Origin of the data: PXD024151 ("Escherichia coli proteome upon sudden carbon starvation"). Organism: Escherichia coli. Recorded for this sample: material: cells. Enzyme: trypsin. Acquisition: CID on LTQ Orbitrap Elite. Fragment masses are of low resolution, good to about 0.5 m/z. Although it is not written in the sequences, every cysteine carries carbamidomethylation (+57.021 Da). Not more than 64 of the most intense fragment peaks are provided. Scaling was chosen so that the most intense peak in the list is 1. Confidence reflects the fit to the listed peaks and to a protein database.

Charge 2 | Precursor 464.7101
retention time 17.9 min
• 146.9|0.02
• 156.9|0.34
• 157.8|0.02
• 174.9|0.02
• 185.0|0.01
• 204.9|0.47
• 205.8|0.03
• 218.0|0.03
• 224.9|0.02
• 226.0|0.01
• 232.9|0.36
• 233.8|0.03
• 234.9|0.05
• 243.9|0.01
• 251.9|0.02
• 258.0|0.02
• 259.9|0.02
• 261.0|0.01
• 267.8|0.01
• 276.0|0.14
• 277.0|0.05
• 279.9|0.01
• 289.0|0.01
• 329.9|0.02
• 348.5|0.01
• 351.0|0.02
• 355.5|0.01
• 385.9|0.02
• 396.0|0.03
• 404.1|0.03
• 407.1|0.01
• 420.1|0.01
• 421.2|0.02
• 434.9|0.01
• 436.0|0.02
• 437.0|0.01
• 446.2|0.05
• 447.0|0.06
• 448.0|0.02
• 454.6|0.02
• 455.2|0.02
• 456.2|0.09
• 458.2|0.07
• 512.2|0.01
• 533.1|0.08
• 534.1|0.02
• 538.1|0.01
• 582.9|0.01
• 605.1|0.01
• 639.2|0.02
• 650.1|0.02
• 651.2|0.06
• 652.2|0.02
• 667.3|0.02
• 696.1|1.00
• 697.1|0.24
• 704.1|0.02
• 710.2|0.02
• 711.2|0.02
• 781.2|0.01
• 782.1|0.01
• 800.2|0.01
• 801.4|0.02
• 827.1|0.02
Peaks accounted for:
ion	m/z
y2+ +EK	276.0
y3+ +Q	404.1
y4+ +E	533.1
y5+ +Y	696.1
b2+ +TM	232.9
b3+ +Y	396.0
a2+	204.9
y4+ iso1	534.1
y5+ iso1	697.1
Call: TMYEQEK [95%]
Mods: none | Elemental formula: C39H61N9O15S | Theoretical neutral mass: 927.4008 Da | Error: +5.2 ppm | Share of listed intensity explained: 61% | Cleavages seen: 4 of 6 | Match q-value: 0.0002 | Protein: DNA helicase II (uvrD, P03018) | Precursor neutral mass: 927.406 Da | Stretches of unproven order: T1-M2, E6-K7